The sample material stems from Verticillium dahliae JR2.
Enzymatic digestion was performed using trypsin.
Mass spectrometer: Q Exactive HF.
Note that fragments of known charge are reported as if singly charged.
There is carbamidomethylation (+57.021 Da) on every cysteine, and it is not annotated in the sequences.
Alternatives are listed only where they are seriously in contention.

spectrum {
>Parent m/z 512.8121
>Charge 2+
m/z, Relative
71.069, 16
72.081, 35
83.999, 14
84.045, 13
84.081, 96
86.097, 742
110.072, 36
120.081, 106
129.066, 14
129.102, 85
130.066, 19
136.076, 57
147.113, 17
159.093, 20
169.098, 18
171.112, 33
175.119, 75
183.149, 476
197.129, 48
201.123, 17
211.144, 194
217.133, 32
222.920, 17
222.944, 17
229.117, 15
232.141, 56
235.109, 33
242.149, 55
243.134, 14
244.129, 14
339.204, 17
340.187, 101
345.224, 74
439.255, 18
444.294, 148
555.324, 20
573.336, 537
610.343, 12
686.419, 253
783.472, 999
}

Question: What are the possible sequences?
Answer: AGLPIEVLGR
Match confidence: 0.99

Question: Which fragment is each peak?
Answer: immonium V 72.081, immonium E-H2O 84.045, immonium L/I 86.097, b2 129.066, internal GL 171.112, y1 175.119, internal LP-CO 183.149, internal EV-CO 201.123, internal LP 211.144, internal EV 229.117, y2 232.141, b3 242.149, internal IE 243.134, b4 339.204, internal PIE 340.187, y3 345.224, internal PIEV 439.255, y4 444.294, y5-H2O 555.324, y5 573.336, y6 686.419, y7 783.472

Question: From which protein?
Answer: EF hand domain-containing protein (BJF96_g4904, A0A2J8FRU8), residues 175 to 184.

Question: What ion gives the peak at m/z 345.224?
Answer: What appears at m/z 345.224 is y3, namely the last 3 residues (LGR), charge 1+.

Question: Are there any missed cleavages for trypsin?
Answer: No.

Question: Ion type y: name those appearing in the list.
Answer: y1, y2, y3, y4, y5, y6 and y7.